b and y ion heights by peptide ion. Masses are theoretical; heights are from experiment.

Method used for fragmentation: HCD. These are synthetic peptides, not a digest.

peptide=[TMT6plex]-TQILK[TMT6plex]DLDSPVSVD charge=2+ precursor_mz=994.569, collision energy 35
<pre>
233.113 = 1 "y2"
320.145 = 1 "y3"
331.218 = 10 "b1"
459.276 = 13 "b2"
516.266 = 5 "y5"
572.361 = 12 "b3"
603.298 = 1 "y6"
635.910 = 8 "b7(2+)"
685.445 = 7 "b4"
693.424 = 100 "b8(2+)"
736.940 = 33 "b9(2+)"
785.466 = 14 "b10(2+)"
835.000 = 21 "b11(2+)"
878.516 = 15 "b12(2+)"
928.051 = 3 "b13(2+)"
1042.703 = 2 "b5"
1157.729 = 5 "b6"
1270.813 = 1 "b7"
1303.694 = 1 "y10"
1385.840 = 6 "b8"
1416.778 = 1 "y11"
1472.872 = 2 "b9"
</pre>

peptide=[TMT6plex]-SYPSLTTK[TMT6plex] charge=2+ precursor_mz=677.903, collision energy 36
<pre>
317.202 = 58 "b1"
376.276 = 23 "y1"
438.274 = 4 "y6(2+)"
477.323 = 22 "y2"
480.266 = 70 "b2"
519.805 = 5 "y7(2+)"
577.318 = 2 "b3"
578.371 = 31 "y3"
664.350 = 12 "b4"
691.455 = 11 "y4"
777.434 = 14 "b5"
778.487 = 15 "y5"
875.540 = 100 "y6"
878.482 = 10 "b6"
979.530 = 5 "b7"
1038.603 = 21 "y7"
</pre>

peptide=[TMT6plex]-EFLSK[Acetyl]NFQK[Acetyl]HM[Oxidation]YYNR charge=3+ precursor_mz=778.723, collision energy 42
<pre>
175.119 = 44 "y1"
289.162 = 14 "y2"
359.213 = 85 "b1"
452.225 = 20 "y3"
506.281 = 100 "b2"
569.311 = 6 "b7(2+)"
599.277 = 3 "y8(2+)"
615.289 = 36 "y4"
619.365 = 91 "b3"
706.397 = 48 "b4"
762.324 = 4 "y5"
876.503 = 23 "b5"
990.546 = 28 "b6"
1137.614 = 10 "b7"
1265.673 = 8 "b8"
</pre>

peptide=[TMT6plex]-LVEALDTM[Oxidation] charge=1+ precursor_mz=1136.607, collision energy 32
<pre>
166.053 = 2 "y1"
267.101 = 3 "y2"
343.254 = 43 "b1"
382.128 = 2 "y3"
442.323 = 43 "b2"
571.365 = 84 "b3"
642.402 = 87 "b4"
755.486 = 49 "b5"
870.513 = 100 "b6"
971.561 = 21 "b7"
</pre>

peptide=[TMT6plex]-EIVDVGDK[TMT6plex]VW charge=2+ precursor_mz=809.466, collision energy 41
<pre>
205.097 = 3 "y1"
359.213 = 82 "b1"
472.297 = 40 "b2"
571.365 = 24 "b3"
657.887 = 18 "b8(2+)"
661.423 = 44 "y3"
686.392 = 100 "b4"
707.421 = 5 "b9(2+)"
776.450 = 6 "y4"
785.461 = 14 "b5"
833.472 = 17 "y5"
842.482 = 6 "b6"
932.540 = 22 "y6"
957.509 = 45 "b7"
1047.567 = 13 "y7"
1146.636 = 9 "y8"
1259.720 = 12 "y9"
</pre>

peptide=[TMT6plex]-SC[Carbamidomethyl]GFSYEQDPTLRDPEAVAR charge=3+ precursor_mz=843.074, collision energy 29
<pre>
175.119 = 10 "y1"
317.202 = 3 "b1"
416.262 = 7 "y4"
477.233 = 3 "b2"
534.254 = 2 "b3"
612.838 = 100 "y11(2+)"
642.357 = 42 "y6"
681.323 = 5 "b4"
734.381 = 3 "y13(2+)"
757.384 = 3 "y7"
768.355 = 7 "b5"
931.418 = 3 "b6"
943.433 = 28 "b14(2+)"
1025.995 = 2 "y18(2+)"
1056.481 = 5 "b16(2+)"
1060.461 = 7 "b7"
1091.999 = 3 "b17(2+)"
1141.533 = 3 "b18(2+)"
1177.052 = 3 "b19(2+)"
1188.519 = 3 "b8"
1224.670 = 3 "y11"
1303.546 = 45 "b9"
</pre>

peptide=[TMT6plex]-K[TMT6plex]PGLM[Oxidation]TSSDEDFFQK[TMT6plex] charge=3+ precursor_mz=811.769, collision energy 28
<pre>
252.671 = 1 "y2(2+)"
294.218 = 43 "b1(2+)"
326.205 = 5 "y3(2+)"
342.744 = 2 "b2(2+)"
371.255 = 6 "b3(2+)"
376.276 = 58 "y1"
427.797 = 23 "b4(2+)"
501.315 = 28 "b5(2+)"
504.334 = 65 "y2"
551.838 = 25 "b6(2+)"
587.428 = 65 "b1"
595.354 = 28 "b7(2+)"
638.870 = 15 "b8(2+)"
651.403 = 60 "y3"
696.384 = 66 "b9(2+)"
760.905 = 29 "b10(2+)"
798.471 = 65 "y4"
818.419 = 100 "b11(2+)"
854.586 = 6 "b4"
891.953 = 48 "b12(2+)"
913.498 = 24 "y5"
923.940 = 24 "y14(2+)"
965.487 = 14 "b13(2+)"
1029.516 = 9 "b14(2+)"
1042.541 = 22 "y6"
1157.568 = 8 "y7"
1244.600 = 11 "y8"
1331.632 = 10 "y9"
1432.679 = 5 "y10"
</pre>

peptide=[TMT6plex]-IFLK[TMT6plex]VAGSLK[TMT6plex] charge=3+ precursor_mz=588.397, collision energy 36
<pre>
343.254 = 17 "b1"
376.276 = 25 "y1"
480.836 = 19 "b4(2+)"
489.360 = 12 "y2"
490.323 = 7 "b2"
530.370 = 17 "b5(2+)"
565.889 = 13 "b6(2+)"
580.892 = 8 "y7(2+)"
594.399 = 5 "b7(2+)"
603.407 = 6 "b3"
633.413 = 16 "y4"
637.434 = 10 "y8(2+)"
637.915 = 10 "b8(2+)"
694.458 = 4 "b9(2+)"
704.450 = 20 "y5"
710.968 = 31 "y9(2+)"
803.519 = 100 "y6"
</pre>

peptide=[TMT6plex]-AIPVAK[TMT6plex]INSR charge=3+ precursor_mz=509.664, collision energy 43
<pre>
175.119 = 28 "y1"
262.151 = 7 "y2"
301.207 = 98 "b1"
376.194 = 6 "y3"
414.291 = 100 "b2"
423.772 = 2 "y5(2+)"
459.290 = 6 "y6(2+)"
489.278 = 8 "y4"
508.824 = 4 "y7(2+)"
511.344 = 3 "b3"
519.857 = 35 "b6(2+)"
557.351 = 84 "y8(2+)"
576.399 = 7 "b7(2+)"
610.413 = 12 "b4"
613.893 = 13 "y9(2+)"
633.421 = 8 "b8(2+)"
676.937 = 6 "b9(2+)"
681.450 = 6 "b5"
846.536 = 2 "y5"
917.573 = 5 "y6"
1016.641 = 4 "y7"
1113.694 = 20 "y8"
</pre>

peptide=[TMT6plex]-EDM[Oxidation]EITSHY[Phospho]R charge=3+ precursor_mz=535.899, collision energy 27
<pre>
175.119 = 33 "y1"
278.107 = 16 "y3(2+)"
321.623 = 24 "y4(2+)"
372.147 = 35 "y5(2+)"
418.149 = 17 "y2"
428.689 = 19 "y6(2+)"
474.240 = 30 "b2"
493.211 = 4 "y7(2+)"
555.208 = 25 "y3"
566.728 = 6 "y8(2+)"
621.275 = 24 "b3"
642.240 = 53 "y4"
743.287 = 100 "y5"
750.318 = 77 "b4"
856.371 = 8 "y6"
863.402 = 15 "b5"
</pre>

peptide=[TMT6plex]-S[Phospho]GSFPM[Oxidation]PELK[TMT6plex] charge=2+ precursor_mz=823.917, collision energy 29
<pre>
376.276 = 71 "y1"
397.169 = 43 "b1"
454.190 = 4 "b2"
480.275 = 3 "y6(2+)"
489.360 = 42 "y2"
541.222 = 15 "b3"
553.810 = 5 "y7(2+)"
618.402 = 4 "y3"
688.290 = 44 "b4"
715.455 = 100 "y4"
862.491 = 6 "y5"
932.379 = 16 "b6"
959.543 = 52 "y6"
1106.612 = 7 "y7"
1158.474 = 4 "b8"
1250.665 = 13 "y9"
1271.558 = 4 "b9"
</pre>

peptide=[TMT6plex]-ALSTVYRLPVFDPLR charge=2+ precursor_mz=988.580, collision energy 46
<pre>
175.119 = 73 "y1"
288.203 = 4 "y2"
301.207 = 33 "b1"
385.256 = 100 "y3"
414.291 = 22 "b2"
501.323 = 17 "b3"
510.806 = 4 "b7(2+)"
602.371 = 24 "b4"
701.440 = 21 "b5"
796.456 = 3 "b12(2+)"
843.472 = 2 "y7"
864.503 = 9 "b6"
1020.604 = 4 "b7"
1329.809 = 2 "b10"
1591.905 = 2 "b12"
</pre>

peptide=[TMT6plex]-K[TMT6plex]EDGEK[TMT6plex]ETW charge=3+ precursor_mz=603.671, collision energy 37
<pre>
205.097 = 7 "y1"
294.218 = 4 "b1(2+)"
306.145 = 5 "y2"
358.739 = 11 "b2(2+)"
416.252 = 100 "b3(2+)"
444.763 = 2 "b4(2+)"
509.284 = 13 "b5(2+)"
587.428 = 3 "b1"
687.913 = 3 "b6(2+)"
752.435 = 5 "b7(2+)"
792.445 = 19 "y4"
802.959 = 4 "b8(2+)"
831.498 = 15 "b3"
921.488 = 2 "y5"
978.509 = 51 "y6"
1017.562 = 7 "b5"
1093.536 = 8 "y7"
1222.579 = 6 "y8"
</pre>

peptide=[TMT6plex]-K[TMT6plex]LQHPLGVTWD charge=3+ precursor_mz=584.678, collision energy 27
<pre>
134.045 = 7 "y1"
320.124 = 57 "y2"
414.789 = 5 "b3(2+)"
421.172 = 18 "y3"
483.318 = 87 "b4(2+)"
531.845 = 7 "b5(2+)"
577.262 = 2 "y5"
588.387 = 40 "b6(2+)"
616.898 = 54 "b7(2+)"
666.432 = 100 "b8(2+)"
716.956 = 96 "b9(2+)"
787.398 = 5 "y7"
809.995 = 2 "b10(2+)"
828.571 = 2 "b3"
965.630 = 6 "b4"
</pre>